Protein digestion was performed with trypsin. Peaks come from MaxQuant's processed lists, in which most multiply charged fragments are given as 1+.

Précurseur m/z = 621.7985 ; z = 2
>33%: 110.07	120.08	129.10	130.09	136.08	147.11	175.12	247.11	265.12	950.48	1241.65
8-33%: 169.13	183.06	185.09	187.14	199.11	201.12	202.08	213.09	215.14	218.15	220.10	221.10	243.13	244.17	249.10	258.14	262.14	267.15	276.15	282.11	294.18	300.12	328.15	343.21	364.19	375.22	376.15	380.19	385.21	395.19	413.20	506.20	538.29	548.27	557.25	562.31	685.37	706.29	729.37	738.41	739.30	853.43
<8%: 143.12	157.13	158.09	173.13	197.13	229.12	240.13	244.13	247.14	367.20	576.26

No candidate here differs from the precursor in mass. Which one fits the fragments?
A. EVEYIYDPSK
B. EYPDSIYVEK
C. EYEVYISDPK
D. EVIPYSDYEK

Choice B (EYPDSIYVEK). b and y ions matched to peaks: 2 for A, 7 for B, 3 for C and 3 for D.

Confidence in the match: 99%
Peak labels: y(1)-H2O 129.10; y(1)-NH3 130.09; imm. Y 136.08; y(1) 147.11; y(2)-H2O 258.14; a(2) 265.12; y(2) 276.15; internal-PDS-H2O 282.11; internal-PDS 300.12; internal-SIY 364.19; y(3) 375.22; internal-YPD 376.15; internal-PDSI 413.20; y(4) 538.29; y(9)-H2O^2 548.27; internal-PDSIY 576.26; y(6) 738.41; y(7) 853.43; y(8) 950.48